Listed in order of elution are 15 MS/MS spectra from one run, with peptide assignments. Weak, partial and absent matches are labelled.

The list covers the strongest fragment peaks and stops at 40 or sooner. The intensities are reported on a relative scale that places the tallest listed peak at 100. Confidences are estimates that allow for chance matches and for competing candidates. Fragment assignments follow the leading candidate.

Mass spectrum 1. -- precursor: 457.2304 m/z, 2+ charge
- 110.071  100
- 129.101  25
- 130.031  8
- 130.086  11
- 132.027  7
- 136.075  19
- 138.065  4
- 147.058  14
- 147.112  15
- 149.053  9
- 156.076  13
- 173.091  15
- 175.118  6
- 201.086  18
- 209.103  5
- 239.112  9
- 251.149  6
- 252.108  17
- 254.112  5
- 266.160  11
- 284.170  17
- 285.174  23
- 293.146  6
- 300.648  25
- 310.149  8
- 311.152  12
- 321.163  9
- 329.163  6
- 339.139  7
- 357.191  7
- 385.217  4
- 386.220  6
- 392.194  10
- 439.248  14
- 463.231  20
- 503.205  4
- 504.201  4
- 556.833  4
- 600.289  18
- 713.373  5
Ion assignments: y1 147.112 | y3 392.194 | y4 463.231 | y5 600.289 | y5²⁺ 300.648 | y6 713.373 | y6²⁺ 357.191 | b2 201.086 | y1-H2O 129.101 | y1-NH3 130.086 | a2 173.091 | int(HA) 209.103 | int(IH) 251.149 | imm. H 110.071
Peptide call: AEIHAAC[+71.0371]K (fairly high, 90%)

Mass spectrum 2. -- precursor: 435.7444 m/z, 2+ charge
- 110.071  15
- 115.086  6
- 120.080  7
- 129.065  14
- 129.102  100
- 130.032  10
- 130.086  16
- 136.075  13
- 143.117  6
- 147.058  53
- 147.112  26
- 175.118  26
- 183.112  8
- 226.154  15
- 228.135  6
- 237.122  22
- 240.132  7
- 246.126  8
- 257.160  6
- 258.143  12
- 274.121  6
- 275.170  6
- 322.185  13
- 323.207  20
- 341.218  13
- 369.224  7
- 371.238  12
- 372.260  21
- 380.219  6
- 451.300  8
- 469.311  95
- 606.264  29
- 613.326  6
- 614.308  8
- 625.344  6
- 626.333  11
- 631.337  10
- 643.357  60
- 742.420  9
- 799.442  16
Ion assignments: y1 147.112 | y3 372.260 | y4 469.311 | y5 643.357 | y5²⁺ 322.185 | y6 742.420 | y7 799.442 | b2 129.065 | b3 228.135 | y1-H2O 129.102 | y1-NH3 130.086 | y4-H2O 451.300 | y5-NH3 626.333 | int(PPK) 323.207
Peptide call: AGVC[+71.0371]PPKK (fairly high, 90%)

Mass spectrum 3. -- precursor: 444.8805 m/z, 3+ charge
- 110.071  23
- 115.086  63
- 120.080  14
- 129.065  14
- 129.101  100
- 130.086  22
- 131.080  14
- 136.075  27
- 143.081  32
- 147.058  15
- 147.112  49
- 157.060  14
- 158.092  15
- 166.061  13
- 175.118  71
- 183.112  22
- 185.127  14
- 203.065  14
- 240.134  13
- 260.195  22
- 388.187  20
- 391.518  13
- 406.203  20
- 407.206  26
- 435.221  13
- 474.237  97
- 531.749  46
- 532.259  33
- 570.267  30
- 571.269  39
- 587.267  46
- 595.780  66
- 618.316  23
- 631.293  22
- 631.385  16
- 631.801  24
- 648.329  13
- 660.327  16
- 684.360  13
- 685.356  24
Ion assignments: y1 175.118 | y7²⁺ 474.237 | y8²⁺ 531.749 | y9²⁺ 595.780 | y10²⁺ 631.293 | b2 143.081 | y1-NH3 158.092 | y9-NH3²⁺ 587.267 | a2 115.086
Peptide call: AAQDC[+71.0371]REELAR (fairly high, 90%)

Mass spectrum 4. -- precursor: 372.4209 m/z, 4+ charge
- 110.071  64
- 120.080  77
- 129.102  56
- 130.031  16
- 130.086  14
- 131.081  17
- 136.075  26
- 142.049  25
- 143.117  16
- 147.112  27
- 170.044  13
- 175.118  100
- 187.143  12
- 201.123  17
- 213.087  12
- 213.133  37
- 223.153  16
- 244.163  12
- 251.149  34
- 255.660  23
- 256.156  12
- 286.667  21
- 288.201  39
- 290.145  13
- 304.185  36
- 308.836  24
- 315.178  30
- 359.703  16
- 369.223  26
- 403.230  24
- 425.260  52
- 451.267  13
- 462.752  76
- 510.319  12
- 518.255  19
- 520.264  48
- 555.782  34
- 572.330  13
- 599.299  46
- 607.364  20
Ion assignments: y1 175.118 | y2 290.145 | y3 403.230 | y4 518.255 | y7²⁺ 462.752 | y7³⁺ 308.836 | y8²⁺ 520.264 | y9²⁺ 555.782 | y10²⁺ 599.299 | imm. H 110.071
Peptide call: C[+71.0371]DSADLRHDIDR (fairly high, 90%)

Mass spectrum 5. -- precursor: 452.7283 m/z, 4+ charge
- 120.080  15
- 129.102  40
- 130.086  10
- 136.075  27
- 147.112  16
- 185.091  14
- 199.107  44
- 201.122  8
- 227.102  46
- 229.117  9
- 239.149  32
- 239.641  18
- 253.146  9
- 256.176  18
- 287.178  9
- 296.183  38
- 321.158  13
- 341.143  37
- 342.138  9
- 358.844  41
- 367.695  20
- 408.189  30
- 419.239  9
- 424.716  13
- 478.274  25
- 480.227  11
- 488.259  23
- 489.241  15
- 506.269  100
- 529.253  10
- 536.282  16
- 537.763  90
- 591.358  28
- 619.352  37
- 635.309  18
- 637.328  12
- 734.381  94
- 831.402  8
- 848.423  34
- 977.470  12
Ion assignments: y1 147.112 | y2 321.158 | y3 408.189 | y4 536.282 | y5 637.328 | y7 848.423 | y7²⁺ 424.716 | y8 977.470 | y8²⁺ 489.241 | y9³⁺ 358.844 | b2 256.176 | b3 419.239 | b4 506.269 | b5 619.352 | b6 734.381 | b6²⁺ 367.695 | b9²⁺ 537.763 | b14²⁺ 831.402 | y1-H2O 129.102 | y1-NH3 130.086 | y8-H2O²⁺ 480.227 | b2-NH3 239.149 | b2-NH3²⁺ 120.080 | b4-H2O 488.259 | b9-NH3²⁺ 529.253 | a4 478.274 | a5 591.358 | int(PT) 199.107 | int(SL) 201.122 | int(PE) 227.102 | int(LD) 229.117 | int(PEN) 341.143 | imm. Y 136.075
Peptide call: VRYSLDPENPTKSC[+71.0371]K (fairly high, 90%)

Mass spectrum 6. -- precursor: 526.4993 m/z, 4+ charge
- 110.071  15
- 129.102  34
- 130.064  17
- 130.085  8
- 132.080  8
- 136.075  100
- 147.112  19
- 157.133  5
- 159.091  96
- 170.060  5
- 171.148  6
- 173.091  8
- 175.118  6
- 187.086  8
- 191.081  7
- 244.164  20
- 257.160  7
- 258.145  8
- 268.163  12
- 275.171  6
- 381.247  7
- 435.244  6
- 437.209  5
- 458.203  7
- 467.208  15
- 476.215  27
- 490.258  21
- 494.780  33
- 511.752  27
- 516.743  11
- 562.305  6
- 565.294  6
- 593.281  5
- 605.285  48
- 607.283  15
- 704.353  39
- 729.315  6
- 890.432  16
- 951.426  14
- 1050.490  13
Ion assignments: y1 147.112 | y2 275.171 | y4 490.258 | y5 605.285 | y6 704.353 | y7 890.432 | b11 951.426 | b11²⁺ 476.215 | b12 1050.490 | b13²⁺ 607.283 | y1-H2O 129.102 | y1-NH3 130.085 | y2-H2O 257.160 | y2-NH3 258.145 | y7-NH3²⁺ 437.209 | b12-H2O²⁺ 516.743 | imm. H 110.071 | imm. Y 136.075 | imm. W 159.091
Peptide call: HKEPGSGSGGGVYWVDSQQK (fairly high, 90%)

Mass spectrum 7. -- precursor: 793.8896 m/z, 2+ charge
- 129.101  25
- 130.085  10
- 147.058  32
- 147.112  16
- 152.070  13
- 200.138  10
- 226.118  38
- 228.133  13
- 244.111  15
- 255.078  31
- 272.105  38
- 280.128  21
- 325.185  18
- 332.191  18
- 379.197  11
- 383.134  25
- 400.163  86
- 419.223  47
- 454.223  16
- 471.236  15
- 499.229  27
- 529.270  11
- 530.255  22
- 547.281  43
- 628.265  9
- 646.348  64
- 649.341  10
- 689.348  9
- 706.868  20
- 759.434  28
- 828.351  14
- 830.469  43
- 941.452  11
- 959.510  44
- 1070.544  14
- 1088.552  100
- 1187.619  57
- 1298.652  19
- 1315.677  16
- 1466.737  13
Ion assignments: y1 147.112 | y3 332.191 | y4 419.223 | y5 547.281 | y6 646.348 | y7 759.434 | y8 830.469 | y9 959.510 | y10 1088.552 | y11 1187.619 | y12 1315.677 | y13²⁺ 706.868 | b2 272.105 | b3 400.163 | b4 499.229 | b7 828.351 | y1-H2O 129.101 | y1-NH3 130.085 | y5-H2O 529.270 | y5-NH3 530.255 | y10-H2O 1070.544 | y12-NH3 1298.652 | y12-H2O²⁺ 649.341 | b3-NH3 383.134 | a1 147.058 | a2 244.111 | a4 471.236 | int(QV-CO) 200.138 | int(PQ) 226.118 | int(QV) 228.133 | int(PQV) 325.185
Peptide call: C[+71.0371]PQVEEAIVQSGQK (fairly high, 90%)

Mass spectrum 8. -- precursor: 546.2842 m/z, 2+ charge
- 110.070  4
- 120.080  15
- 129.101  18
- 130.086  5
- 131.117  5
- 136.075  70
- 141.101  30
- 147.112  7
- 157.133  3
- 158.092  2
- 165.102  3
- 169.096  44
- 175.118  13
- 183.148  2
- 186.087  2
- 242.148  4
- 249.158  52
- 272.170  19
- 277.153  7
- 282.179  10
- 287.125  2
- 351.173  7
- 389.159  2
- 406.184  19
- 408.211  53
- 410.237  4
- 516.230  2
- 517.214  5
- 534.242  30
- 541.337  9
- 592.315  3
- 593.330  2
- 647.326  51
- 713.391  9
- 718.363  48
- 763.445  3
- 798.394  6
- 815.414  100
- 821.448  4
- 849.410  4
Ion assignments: y1 175.118 | y3 406.184 | y4 534.242 | y5 647.326 | y6 718.363 | y7 815.414 | y7²⁺ 408.211 | b2 277.153 | y1-NH3 158.092 | y3-NH3 389.159 | y4-H2O 516.230 | y4-NH3 517.214 | y6-NH3²⁺ 351.173 | y7-NH3 798.394 | a2 249.158 | int(PA-CO) 141.101 | int(PA) 169.096 | int(QG) 186.087 | int(LQ) 242.148 | int(LPA) 282.179 | int(PALQ) 410.237 | imm. Y 136.075
Peptide call: YLPALQGC[+71.0371]R (fairly high, 90%)

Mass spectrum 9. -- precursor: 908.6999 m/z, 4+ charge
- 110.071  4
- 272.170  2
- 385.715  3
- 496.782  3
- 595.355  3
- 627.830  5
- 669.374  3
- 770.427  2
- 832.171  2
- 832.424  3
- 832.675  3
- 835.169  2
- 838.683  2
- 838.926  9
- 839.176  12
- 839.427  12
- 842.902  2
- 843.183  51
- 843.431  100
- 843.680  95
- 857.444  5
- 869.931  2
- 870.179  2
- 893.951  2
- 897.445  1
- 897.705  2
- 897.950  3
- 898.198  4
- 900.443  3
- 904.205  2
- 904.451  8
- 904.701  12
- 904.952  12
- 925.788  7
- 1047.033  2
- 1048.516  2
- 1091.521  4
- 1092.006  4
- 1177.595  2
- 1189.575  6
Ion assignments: y2 272.170 | y6 669.374 | y7 770.427 | y7²⁺ 385.715 | y16²⁺ 842.902 | y21²⁺ 1091.521 | y23²⁺ 1189.575 | y27³⁺ 925.788 | y32⁴⁺ 843.183 | b7 857.444 | b11²⁺ 627.830 | b22²⁺ 1177.595 | b7-H2O 839.427 | parent-H2O⁴⁺ 904.205 | parent-NH3⁴⁺ 904.451 | imm. H 110.071 | y32⁴⁺ isotope 843.431 | y32⁴⁺ 2nd isotope 843.680 | parent-NH3⁴⁺ isotope 904.701 | parent-NH3⁴⁺ 2nd isotope 904.952
Peptide call: FDPLLRDSPGRPVPVATETSSMHGANETPSGRPR (low, 60%)

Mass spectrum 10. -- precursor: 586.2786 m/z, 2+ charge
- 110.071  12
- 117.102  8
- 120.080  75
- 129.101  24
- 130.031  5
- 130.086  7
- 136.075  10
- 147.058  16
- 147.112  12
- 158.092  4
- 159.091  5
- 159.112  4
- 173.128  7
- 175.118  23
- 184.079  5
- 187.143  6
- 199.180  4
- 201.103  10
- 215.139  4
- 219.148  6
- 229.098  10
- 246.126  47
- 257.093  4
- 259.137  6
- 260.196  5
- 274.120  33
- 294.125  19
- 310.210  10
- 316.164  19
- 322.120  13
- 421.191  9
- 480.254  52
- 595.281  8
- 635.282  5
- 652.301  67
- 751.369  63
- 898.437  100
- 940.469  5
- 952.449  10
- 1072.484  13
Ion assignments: y1 175.118 | y4 480.254 | y5 595.281 | y6 652.301 | y7 751.369 | y8 898.437 | y9 1072.484 | b2 274.120 | b3 421.191 | y1-NH3 158.092 | y2-NH3 259.137 | a2 246.126 | int(C[+71.0371]F-CO) 294.125 | int(C[+71.0371]F) 322.120 | imm. F 120.080
Peptide call: VC[+71.0371]FVGDGFTR (fairly high, 90%)

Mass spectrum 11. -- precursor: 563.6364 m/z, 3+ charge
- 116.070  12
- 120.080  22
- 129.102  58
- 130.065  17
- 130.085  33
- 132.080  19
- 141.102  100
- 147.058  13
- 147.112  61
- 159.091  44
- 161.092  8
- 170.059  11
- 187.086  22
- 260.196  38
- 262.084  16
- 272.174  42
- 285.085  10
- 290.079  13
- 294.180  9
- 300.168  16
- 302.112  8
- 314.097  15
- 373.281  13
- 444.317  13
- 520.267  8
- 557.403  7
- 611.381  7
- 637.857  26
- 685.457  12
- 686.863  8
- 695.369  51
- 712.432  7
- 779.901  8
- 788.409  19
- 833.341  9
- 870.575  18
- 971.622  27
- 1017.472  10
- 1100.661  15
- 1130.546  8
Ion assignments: y1 147.112 | y2 260.196 | y3 373.281 | y4 444.317 | y5 557.403 | y6 685.457 | y8 870.575 | y9 971.622 | y10 1100.661 | y11²⁺ 637.857 | y12²⁺ 695.369 | y13²⁺ 788.409 | b2 300.168 | y1-H2O 129.102 | y1-NH3 130.085 | y12-NH3²⁺ 686.863 | y13-NH3²⁺ 779.901 | a2 272.174 | int(DC[+71.0371]-CO) 262.084 | int(DC[+71.0371]) 290.079 | int(WD) 302.112 | imm. W 159.091
Peptide call: LWDC[+71.0371]ETGKQLALLK (fairly high, 90%)

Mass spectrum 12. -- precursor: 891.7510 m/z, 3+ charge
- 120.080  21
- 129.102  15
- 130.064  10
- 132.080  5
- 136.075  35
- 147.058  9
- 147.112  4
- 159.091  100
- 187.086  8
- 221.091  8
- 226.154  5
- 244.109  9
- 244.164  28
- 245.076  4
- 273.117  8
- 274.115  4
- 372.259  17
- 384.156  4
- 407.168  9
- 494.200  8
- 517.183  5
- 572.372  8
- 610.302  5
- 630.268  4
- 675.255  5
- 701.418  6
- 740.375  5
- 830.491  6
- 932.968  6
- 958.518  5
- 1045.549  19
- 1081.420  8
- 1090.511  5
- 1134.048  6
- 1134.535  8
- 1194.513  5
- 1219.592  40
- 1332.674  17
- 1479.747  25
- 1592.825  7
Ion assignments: y1 147.112 | y2 244.164 | y3 372.259 | y5 572.372 | y6 701.418 | y8 958.518 | y9 1045.549 | y10 1219.592 | y10²⁺ 610.302 | y11 1332.674 | y12 1479.747 | y12²⁺ 740.375 | y13 1592.825 | y16²⁺ 932.968 | y19²⁺ 1090.511 | y20²⁺ 1134.048 | b2 221.091 | b3 407.168 | b4 494.200 | b10 1081.420 | b11 1194.513 | y1-H2O 129.102 | y2-H2O 226.154 | int(GW) 244.109 | int(DE) 245.076 | int(SGQ) 273.117 | int(WS) 274.115 | imm. F 120.080 | imm. Y 136.075 | imm. W 159.091
Peptide call: YGWSADESGQIFIC[+71.0371]SQEESIKPK (fairly high, 90%)

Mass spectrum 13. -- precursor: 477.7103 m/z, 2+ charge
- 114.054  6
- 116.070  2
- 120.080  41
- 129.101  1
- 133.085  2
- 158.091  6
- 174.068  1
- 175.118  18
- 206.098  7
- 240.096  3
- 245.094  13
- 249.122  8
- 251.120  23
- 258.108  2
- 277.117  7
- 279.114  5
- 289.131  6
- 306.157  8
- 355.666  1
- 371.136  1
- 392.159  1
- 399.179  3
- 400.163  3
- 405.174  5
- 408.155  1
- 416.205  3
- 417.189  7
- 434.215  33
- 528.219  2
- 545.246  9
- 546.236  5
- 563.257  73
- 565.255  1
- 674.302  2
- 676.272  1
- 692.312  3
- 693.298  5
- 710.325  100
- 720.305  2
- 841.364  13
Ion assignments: y1 175.118 | y2 306.157 | y3 434.215 | y4 563.257 | y5 710.325 | y5²⁺ 355.666 | y6 841.364 | b1 114.054 | b2 245.094 | b3 392.159 | y1-NH3 158.091 | y2-NH3 289.131 | y3-H2O 416.205 | y3-NH3 417.189 | y4-H2O 545.246 | y4-NH3 546.236 | y5-H2O 692.312 | y5-NH3 693.298 | int(EQ-H2O) 240.096 | int(FE-CO) 249.122 | int(MF-CO) 251.120 | int(EQ) 258.108 | int(FE) 277.117 | int(MF) 279.114 | int(FEQ) 405.174 | int(MFE) 408.155 | imm. F 120.080
Peptide call: [+42.0106]-AMFEQMR (high, 99%)

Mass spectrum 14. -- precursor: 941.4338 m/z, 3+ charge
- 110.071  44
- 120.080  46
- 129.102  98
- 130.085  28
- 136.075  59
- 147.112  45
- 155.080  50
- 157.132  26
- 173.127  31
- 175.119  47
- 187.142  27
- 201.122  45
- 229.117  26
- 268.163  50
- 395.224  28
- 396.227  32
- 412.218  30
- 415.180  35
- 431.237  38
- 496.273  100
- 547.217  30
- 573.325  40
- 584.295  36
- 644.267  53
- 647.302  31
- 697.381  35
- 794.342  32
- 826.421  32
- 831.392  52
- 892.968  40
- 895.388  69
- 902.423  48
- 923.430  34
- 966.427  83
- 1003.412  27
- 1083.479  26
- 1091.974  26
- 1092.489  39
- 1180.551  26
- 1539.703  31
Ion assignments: y1 175.119 | y3 431.237 | y5 647.302 | y6 794.342 | y7 895.388 | y8 966.427 | y10 1180.551 | y13 1539.703 | y18²⁺ 1091.974 | b5 412.218 | y7-CH4SO 831.392 | y8-CH4SO 902.423 | y18-NH3²⁺ 1083.479 | int(PGL) 268.163 | int(PGLLD) 496.273 | int(C[+71.0371]EKD) 547.217 | int(PC[+71.0371]EKD) 644.267 | imm. F 120.080
Peptide call: GSPGLLDPC[+71.0371]EKDPFDTLATM[+15.9949]TDQQR (fairly high, 90%)

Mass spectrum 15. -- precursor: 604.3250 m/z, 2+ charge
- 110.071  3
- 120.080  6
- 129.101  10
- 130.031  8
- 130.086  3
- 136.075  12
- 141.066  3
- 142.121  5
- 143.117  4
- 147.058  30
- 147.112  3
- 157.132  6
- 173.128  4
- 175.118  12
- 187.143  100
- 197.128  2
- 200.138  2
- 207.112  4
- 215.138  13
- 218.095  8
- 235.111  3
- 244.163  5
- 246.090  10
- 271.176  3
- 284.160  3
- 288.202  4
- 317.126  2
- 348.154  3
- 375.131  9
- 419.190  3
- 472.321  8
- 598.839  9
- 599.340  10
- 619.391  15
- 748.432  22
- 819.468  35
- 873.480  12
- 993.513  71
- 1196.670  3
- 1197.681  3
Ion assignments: y1 175.118 | y2 288.202 | y4 472.321 | y5 619.391 | y6 748.432 | y7 819.468 | y8 993.513 | b2 215.138 | y2-NH3 271.176 | b2-H2O 197.128 | a2 187.143 | int(C[+71.0371]A-CO) 218.095 | int(C[+71.0371]A) 246.090 | int(AEF) 348.154 | int(C[+71.0371]AE) 375.131 | int(AEFA) 419.190 | imm. F 120.080
Peptide call: TIC[+71.0371]AEFAILR (fairly high, 90%)

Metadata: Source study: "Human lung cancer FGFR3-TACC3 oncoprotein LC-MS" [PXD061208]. The material is from Homo sapiens. RIPA lysis, anti-FLAG M2 bead immunoprecipitation, FASP trypsin digestion; nanoLC (C18, 60 min gradient) on Orbitrap Exploris 480 with FAIMS (-40/-60 V), DDA HCD, label-free. Sample details: strain: A549; material: cell lysate immunoprecipitate; extract: anti-FLAG immunoprecipitation. Digestion protease: trypsin. The instrument in this experiment was Orbitrap Exploris 480; ions were fragmented by HCD.